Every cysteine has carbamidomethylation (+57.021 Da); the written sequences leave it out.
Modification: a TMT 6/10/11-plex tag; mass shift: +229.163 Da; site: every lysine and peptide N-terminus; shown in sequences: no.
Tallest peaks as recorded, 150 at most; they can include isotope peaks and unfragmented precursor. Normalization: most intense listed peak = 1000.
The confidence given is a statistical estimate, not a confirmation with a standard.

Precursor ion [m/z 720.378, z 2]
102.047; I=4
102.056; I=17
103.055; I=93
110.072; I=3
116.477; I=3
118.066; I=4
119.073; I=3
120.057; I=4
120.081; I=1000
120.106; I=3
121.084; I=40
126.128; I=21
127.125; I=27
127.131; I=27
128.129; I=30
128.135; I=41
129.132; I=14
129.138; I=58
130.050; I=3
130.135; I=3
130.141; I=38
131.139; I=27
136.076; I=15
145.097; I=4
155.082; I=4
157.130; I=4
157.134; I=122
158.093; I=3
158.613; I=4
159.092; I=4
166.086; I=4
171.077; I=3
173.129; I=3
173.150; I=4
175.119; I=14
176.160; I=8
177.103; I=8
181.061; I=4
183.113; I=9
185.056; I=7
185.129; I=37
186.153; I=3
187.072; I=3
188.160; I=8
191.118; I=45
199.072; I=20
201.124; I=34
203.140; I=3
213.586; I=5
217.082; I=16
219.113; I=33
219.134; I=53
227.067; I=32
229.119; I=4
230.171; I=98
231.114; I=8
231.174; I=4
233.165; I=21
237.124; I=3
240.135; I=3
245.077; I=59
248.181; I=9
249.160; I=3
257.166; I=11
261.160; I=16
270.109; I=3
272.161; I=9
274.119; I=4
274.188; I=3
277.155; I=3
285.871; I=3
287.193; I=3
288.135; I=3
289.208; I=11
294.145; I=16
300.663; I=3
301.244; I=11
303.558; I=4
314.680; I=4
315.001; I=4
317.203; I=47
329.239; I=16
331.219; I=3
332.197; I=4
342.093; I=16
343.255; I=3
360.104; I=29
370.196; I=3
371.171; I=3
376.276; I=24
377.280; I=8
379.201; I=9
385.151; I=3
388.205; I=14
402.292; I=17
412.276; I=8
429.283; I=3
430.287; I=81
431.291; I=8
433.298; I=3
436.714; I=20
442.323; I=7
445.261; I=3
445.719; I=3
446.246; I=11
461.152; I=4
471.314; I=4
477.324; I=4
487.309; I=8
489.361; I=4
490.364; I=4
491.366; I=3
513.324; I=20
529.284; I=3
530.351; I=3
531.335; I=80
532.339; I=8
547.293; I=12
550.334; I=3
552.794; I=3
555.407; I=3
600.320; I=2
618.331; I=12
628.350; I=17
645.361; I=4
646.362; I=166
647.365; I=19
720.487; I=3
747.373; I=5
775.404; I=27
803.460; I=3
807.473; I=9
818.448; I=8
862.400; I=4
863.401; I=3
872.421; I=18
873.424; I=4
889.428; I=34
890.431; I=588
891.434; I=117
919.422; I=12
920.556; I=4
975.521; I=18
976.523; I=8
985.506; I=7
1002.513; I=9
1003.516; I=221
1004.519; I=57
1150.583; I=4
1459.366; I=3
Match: SLTDEDLFAIS [99%]
PTMs: only the fixed ones; Chemical formula: C61[13C]4H103N12[15N]O23; Monoisotopic mass: 1438.7394 Da; Bond coverage: 9 of 10; Protein match: Photosystem II extrinsic protein V (psbV, Q4G368); Location: 133-143; Observed mass: 1438.741 Da; Order not shown by the fragments: I10-S11
Matched peaks: immonium F = 120.081, b(6) = 890.431, b(7) = 1003.516, b(4) = 646.362, AI-CO internal = 157.134, b(6) M+1 = 891.434, whole tag = 230.171, b(2) = 430.287, b(3) = 531.335, DE internal = 245.077, reporter = 129.138, b(7) M+1 = 1004.519, y(2) = 219.134, b(1) = 317.203, FA-CO internal = 191.118, reporter = 128.135, immonium F M+1 = 121.084, reporter = 130.141, AI internal = 185.129, y(2)-H2O = 201.124, FA internal = 219.113, DE-H2O internal = 227.067, reporter = 128.129, DED internal = 360.104, reporter = 127.125, b(5) = 775.404, reporter = 131.139, reporter = 127.131, LF-CO internal = 233.165, reporter = 126.128, TD-H2O internal = 199.072, b(3)-H2O = 513.324, b(4) M+1 = 647.365, a(7) = 975.521, b(6)-H2O = 872.421, b(4)-H2O = 628.350, a(2) = 402.292, immonium E = 102.056, LF internal = 261.160, TD internal = 217.082, DED-H2O internal = 342.093, reporter = 129.132, a(1) = 289.208, y(3)-H2O = 272.161, b(3) M+1 = 532.339, b(2)-H2O = 412.276, a(7) M+1 = 976.523, b(2) M+1 = 431.291, b(7)-H2O = 985.506, b(8) = 1150.583, whole tag M+1 = 231.174, DL internal = 229.119, b(6)-H2O M+1 = 873.424, TDED internal = 461.152, LFA internal = 332.197, reporter = 130.135

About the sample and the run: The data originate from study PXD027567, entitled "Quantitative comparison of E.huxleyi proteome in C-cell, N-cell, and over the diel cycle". Species sampled: Emiliania huxleyi. Enzyme: trypsin. Mass spectrometer: Q Exactive HF. Fragmentation method: HCD.